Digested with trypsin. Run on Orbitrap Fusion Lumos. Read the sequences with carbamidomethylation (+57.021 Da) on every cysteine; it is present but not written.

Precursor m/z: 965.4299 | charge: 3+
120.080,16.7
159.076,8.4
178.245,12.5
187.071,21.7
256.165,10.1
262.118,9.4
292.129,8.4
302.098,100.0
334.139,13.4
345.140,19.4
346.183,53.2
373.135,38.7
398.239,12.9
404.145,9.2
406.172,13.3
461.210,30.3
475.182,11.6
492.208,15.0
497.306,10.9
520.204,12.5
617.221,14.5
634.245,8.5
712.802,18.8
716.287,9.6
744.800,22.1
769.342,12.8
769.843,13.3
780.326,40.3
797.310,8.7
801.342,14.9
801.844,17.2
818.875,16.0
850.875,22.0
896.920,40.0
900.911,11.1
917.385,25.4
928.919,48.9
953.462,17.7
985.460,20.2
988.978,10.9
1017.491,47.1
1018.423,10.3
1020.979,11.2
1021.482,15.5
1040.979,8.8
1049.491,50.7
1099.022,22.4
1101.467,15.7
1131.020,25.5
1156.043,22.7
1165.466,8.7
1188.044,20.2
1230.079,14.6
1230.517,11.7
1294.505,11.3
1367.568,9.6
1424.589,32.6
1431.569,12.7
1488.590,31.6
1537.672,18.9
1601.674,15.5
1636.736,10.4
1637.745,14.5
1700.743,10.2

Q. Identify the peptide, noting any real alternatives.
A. {"ADDAFNYGAIGVVIGHEM[Oxidation]THGFDDNGR": 0.99}

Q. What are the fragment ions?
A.
- 120.080: immonium F
- 159.076: a2
- 187.071: b2
- 256.165: internal-GVV
- 262.118: internal-FN
- 292.129: internal-YGA
- 302.098: b3
- 334.139: internal-DAF
- 345.140: a4
- 346.183: y3
- 373.135: b4
- 406.172: internal-NYGA
- 461.210: y4
- 492.208: a5
- 520.204: b5
- 617.221: b6-NH3
- 634.245: b6
- 712.802: y13-CH4SO++
- 716.287: y12++
- 744.800: y13++
- 769.342: y14-CH4SO++
- 769.843: y14-CH4SO++ 13C
- 780.326: y7
- 797.310: b7
- 801.342: y14++
- 801.844: y14++ 13C
- 818.875: y15-CH4SO++
- 850.875: y15++
- 896.920: y17-CH4SO++
- 917.385: y8
- 928.919: y17++
- 953.462: y18-CH4SO++
- 985.460: y18++
- 988.978: y19-CH4SO++
- 1017.491: y20-CH4SO++
- 1018.423: y9
- 1020.979: y19++
- 1021.482: y19++ 13C
- 1040.979: y20-NH3++
- 1049.491: y20++
- 1099.022: y21-CH4SO++
- 1101.467: y10-CH4SO
- 1131.020: y21++
- 1156.043: y22-CH4SO++
- 1165.466: y10
- 1188.044: y22++
- 1230.517: y11-CH4SO
- 1294.505: y11
- 1367.568: y12-CH4SO
- 1424.589: y13-CH4SO
- 1431.569: y12
- 1488.590: y13
- 1537.672: y14-CH4SO
- 1601.674: y14
- 1636.736: y15-CH4SO
- 1637.745: y15-CH4SO 13C
- 1700.743: y15

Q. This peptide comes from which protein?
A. Peptidase M13 (CTM53_01135, A0AAJ3RQY7), residues 500 to 526; number of other genes with the same peptide: 12.

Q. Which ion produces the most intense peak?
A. The peak at m/z 302.098 is the ion b3, which here means the first 3 residues (ADD), charge 1+.

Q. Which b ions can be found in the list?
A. b2, b3, b4, b5, b6 and b7.